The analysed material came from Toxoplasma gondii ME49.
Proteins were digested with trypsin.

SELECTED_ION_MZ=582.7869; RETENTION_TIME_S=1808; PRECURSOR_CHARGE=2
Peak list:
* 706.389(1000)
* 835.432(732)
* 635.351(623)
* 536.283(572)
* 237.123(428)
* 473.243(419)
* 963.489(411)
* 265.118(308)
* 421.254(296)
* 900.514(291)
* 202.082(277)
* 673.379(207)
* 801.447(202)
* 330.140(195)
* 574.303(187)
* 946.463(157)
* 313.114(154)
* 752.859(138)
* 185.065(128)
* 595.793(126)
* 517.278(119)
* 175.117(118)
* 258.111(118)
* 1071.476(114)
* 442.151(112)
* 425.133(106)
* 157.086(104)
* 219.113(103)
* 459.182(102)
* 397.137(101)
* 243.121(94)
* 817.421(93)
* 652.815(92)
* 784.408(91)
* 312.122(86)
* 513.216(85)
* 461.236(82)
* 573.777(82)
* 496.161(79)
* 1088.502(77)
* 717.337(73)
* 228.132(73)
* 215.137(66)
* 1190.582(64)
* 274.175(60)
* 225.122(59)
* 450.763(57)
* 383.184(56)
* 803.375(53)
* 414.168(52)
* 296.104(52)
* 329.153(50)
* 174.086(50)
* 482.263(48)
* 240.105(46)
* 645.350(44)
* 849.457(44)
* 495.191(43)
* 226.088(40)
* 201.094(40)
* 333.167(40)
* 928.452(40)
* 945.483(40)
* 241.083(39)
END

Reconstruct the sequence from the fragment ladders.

Precursor m/z 582.7869, charge 2+, neutral mass 1163.559 Da.

y series (read from the C-terminus; start 19.018, water plus a proton):
y1 175.117: +156.099 = R
y3 421.254: +246.137 = a gap that fits F + V (order open)
y4 536.283: +115.029 = D
y5 635.351: +99.068 = V
y6 706.389: +71.038 = A
y7 835.432: +129.043 = E
y8 963.489: +128.057 = Q
Spacing between the final y ion and MH+: 201.08 = a gap that fits N + S (order open)

b ladder from the N-terminus, baseline proton = 1.007:
b2 202.082: +201.075 = a gap that fits N + S (order open)
b3 330.140: +128.058 = Q
b4 459.182: +129.042 = E

Result: <gap 201.075>QEAVD<gap 246.137>R, incomplete where a mass is shown.

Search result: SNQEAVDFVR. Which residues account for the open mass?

SN accounts for the 201.075 gap (calc. 201.075).
FV accounts for the 246.137 gap (calc. 246.137).
Its calculated mass is 1163.557 Da, and the precursor gives 1163.559.

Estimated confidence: confident
Peak labels:
m/z 174.086: a2
m/z 175.117: y1
m/z 202.082: b2
m/z 313.114: b3-NH3
m/z 330.140: b3
m/z 421.254: y3
m/z 459.182: b4
m/z 461.236: internal VDFV
m/z 473.243: y8-H2O 2+
m/z 536.283: y4
m/z 573.777: precursor-H2O 2+
m/z 635.351: y5
m/z 706.389: y6
m/z 817.421: y7-H2O
m/z 835.432: y7
m/z 945.483: y8-H2O
m/z 946.463: y8-NH3
m/z 963.489: y8